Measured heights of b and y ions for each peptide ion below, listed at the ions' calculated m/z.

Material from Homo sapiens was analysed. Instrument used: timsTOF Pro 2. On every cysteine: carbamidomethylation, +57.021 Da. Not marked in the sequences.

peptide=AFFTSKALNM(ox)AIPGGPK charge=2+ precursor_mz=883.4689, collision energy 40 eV
244.17:981 = y2; 358.21:999 = y4; 568.35:392 = y6; 639.38:963 = y7
682.36:606 = b6; 1127.56:196 = b10; 1198.59:500 = b11

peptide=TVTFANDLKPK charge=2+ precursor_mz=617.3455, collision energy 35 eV
201.12:485 = b2; 244.17:107 = y2; 372.26:437 = y3; 485.34:271 = y4
634.32:107 = b6; 714.41:446 = y6; 785.45:126 = y7; 862.43:999 = b8
932.52:737 = y8; 1033.57:679 = y9

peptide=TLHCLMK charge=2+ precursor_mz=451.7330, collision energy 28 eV
352.20:779 = b3; 391.24:351 = y3; 512.23:637 = b4; 551.27:999 = y4
625.31:121 = b5; 688.33:549 = y5; 801.41:252 = y6

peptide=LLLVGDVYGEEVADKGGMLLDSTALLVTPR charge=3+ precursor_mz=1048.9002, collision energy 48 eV
227.18:793 = b2; 340.26:999 = b3; 373.22:717 = y3; 439.33:326 = b4
472.29:358 = y4; 585.37:576 = y5; 611.38:315 = b6; 698.46:217 = y6
710.44:684 = b7; 769.49:304 = y7; 858.45:445 = b17++; 870.54:521 = y8
873.51:109 = b8; 893.99:532 = y17++; 923.97:619 = b18++; 929.51:879 = y18++
930.53:293 = b9; 957.57:326 = y9; 1037.05:402 = b20++; 1043.56:434 = y20++
1059.57:261 = b10; 1072.60:500 = y10; 1094.56:326 = b21++; 1136.60:652 = y22++
1138.08:760 = b22++; 1185.68:413 = y11; 1188.61:304 = b11; 1218.13:304 = y23++
1224.12:217 = b24++; 1267.66:130 = y24++; 1287.68:109 = b12; 1298.77:109 = y12
1325.18:771 = y25++; 1353.69:630 = y26++; 1403.22:608 = y27++; 1459.76:489 = y28++
1486.83:228 = y14; 1543.85:119 = y15

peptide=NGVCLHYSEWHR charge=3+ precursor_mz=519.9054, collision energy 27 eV
498.26:140 = y3; 507.73:247 = y7++; 564.27:526 = y8++; 627.30:258 = y4
644.29:322 = y9++; 693.82:999 = y10++; 714.33:365 = y5; 877.40:236 = y6
1127.54:322 = y8; 1287.57:473 = y9

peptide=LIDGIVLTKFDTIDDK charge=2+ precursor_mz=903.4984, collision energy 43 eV
262.14:999 = y2; 342.20:293 = b3; 377.17:109 = y3; 399.22:119 = b4
490.25:413 = y4; 512.31:554 = b5; 591.30:141 = y5; 611.38:445 = b6
706.33:130 = y6; 724.46:500 = b7; 825.51:326 = b8; 853.39:228 = y7
981.49:141 = y8; 1082.54:597 = y9; 1195.62:228 = y10; 1294.69:250 = y11
1407.77:250 = y12; 1579.82:391 = y14; 1659.88:369 = b15

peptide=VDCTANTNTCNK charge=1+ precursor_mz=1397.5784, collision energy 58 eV
421.19:342 = y3; 522.23:228 = y4; 547.22:114 = b5; 636.28:333 = y5
737.32:999 = y6; 762.31:380 = b7; 851.37:371 = y7; 922.40:295 = y8
977.40:352 = b9; 1137.43:514 = b10; 1183.48:314 = y10; 1251.47:105 = b11
1298.51:114 = y11